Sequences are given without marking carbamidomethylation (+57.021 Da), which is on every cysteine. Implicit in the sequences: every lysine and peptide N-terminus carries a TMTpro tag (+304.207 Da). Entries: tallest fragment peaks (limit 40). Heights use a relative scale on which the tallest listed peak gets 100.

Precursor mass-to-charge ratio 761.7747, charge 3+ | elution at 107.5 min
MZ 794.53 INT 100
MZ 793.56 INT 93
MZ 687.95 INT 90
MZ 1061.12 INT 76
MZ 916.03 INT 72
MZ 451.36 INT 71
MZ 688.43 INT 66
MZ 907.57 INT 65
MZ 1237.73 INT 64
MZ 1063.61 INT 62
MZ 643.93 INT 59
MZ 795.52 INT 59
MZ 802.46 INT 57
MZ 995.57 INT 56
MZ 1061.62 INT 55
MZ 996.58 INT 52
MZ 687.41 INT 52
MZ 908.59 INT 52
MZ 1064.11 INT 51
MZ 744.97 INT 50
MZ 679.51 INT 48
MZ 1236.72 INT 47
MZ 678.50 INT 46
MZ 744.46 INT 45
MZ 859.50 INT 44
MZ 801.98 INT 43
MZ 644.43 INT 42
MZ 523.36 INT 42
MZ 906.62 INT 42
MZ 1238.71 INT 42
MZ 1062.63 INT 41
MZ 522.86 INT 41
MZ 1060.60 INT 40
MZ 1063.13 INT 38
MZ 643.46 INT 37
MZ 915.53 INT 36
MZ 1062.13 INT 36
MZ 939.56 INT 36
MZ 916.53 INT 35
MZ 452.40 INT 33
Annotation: 794.53 -> b4, 451.36 -> y1, 907.57 -> y5 or b5, 795.52 -> b4 isotope, 802.46 -> y11^2+, 939.56 -> y13^2+
Peptide: TFQLIANFHDDIIK (65%)
Neutral mass: 2282.302 Da

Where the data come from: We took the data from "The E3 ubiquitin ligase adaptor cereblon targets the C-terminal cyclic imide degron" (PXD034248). The sample derives from Homo sapiens. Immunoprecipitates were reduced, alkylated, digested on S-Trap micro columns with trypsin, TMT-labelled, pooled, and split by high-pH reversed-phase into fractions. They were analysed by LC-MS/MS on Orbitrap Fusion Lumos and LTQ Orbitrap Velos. The enzyme used for digestion was trypsin. The peptide ions were fragmented by CID. Fragment masses are of low resolution, good to about 0.5 m/z.